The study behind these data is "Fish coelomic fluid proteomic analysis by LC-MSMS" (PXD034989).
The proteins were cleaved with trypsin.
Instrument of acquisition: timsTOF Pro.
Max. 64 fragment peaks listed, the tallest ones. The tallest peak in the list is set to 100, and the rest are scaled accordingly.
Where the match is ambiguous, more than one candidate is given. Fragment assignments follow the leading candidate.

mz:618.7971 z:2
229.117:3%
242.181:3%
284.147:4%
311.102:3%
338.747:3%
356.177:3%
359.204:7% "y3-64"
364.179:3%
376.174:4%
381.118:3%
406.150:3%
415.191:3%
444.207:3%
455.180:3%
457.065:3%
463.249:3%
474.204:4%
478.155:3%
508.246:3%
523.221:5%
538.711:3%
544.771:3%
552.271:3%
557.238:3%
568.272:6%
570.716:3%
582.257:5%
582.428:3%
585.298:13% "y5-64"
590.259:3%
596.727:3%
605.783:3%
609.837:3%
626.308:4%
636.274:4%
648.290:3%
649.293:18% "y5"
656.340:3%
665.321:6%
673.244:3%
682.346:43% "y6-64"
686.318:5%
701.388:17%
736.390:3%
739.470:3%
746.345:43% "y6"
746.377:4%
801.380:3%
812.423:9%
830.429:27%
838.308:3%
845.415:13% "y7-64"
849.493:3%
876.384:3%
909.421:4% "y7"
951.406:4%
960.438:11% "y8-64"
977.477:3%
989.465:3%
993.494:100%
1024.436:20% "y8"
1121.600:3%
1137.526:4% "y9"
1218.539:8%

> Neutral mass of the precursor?
The m/z less the proton mass (1.00728), all multiplied by 2, is 1235.580 Da.

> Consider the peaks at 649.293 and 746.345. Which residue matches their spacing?
gap=97.052; residue=proline (P); residue mass=97.053

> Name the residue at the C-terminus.
Arginine (R).

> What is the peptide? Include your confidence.
VIDYPPETM[Oxidation]R (confidence 99%)

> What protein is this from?
Natterin-3-like (LOC116054306, A0A8C9Z4G4, Sander lucioperca), residues 221 to 230.

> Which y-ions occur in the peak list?
y5, y6, y7, y8 and y9.